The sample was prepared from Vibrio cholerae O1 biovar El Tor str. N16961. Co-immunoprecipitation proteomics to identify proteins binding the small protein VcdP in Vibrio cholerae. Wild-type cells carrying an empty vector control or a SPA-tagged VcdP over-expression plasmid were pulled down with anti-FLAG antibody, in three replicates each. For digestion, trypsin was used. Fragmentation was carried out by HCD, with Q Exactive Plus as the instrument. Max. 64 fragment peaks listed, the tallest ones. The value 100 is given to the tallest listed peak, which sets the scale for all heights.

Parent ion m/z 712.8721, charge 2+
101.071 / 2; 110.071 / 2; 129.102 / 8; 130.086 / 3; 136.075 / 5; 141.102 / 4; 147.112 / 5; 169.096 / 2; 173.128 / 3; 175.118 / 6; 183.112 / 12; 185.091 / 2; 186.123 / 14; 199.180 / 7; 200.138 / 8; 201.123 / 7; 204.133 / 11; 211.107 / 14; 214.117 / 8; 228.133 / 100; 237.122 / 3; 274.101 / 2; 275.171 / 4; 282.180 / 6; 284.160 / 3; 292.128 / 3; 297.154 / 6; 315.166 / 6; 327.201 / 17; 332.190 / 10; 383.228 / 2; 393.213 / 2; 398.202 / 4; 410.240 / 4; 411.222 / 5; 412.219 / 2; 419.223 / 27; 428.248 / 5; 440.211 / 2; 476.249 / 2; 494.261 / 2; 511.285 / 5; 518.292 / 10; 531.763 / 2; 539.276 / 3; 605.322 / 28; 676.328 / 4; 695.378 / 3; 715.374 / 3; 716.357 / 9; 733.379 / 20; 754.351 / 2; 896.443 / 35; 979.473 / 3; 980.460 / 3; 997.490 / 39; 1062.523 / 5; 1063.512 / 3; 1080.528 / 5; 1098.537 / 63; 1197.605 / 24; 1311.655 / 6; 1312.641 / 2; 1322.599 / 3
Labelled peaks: {"y(1)": 147.112, "y(2)": 204.133, "y(3)": 275.171, "y(4)": 332.190, "y(5)": 419.223, "y(6)": 518.292, "y(7)": 605.322, "y(8)": 733.379, "y(9)": 896.443, "y(10)": 997.490, "y(11)": 1098.537, "y(12)": 1197.605, "y(13)": 1311.655, "b(2)": 228.133, "b(3)": 327.201, "b(4)": 428.248, "y(1)-18": 129.102, "y(1)-17": 130.086, "y(2)-18": 186.123, "y(4)-17": 315.166, "y(8)-18": 715.374, "y(8)-17": 716.357, "y(9)-17^2": 440.211, "y(10)-18": 979.473, "y(10)-17": 980.460, "y(11)-18": 1080.528, "b(2)-17": 211.107, "b(4)-18": 410.240, "b(4)-17": 411.222, "b(5)-18": 511.285, "a(2)": 200.138, "internal VT-28": 173.128, "internal VT-18": 183.112, "internal VT": 201.123, "internal NV": 214.117, "internal YQ": 292.128, "Q immonium": 101.071, "Y immonium": 136.075}
Best candidate: INVTTYQSVSGAGK
Posterior probability: 99%
PTMs: none; Formula: C61H101N17O22; Matched intensity: 86%; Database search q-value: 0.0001; Species: Vibrio cholerae; Neutral mass: 1423.730 Da; Order taken from the database: none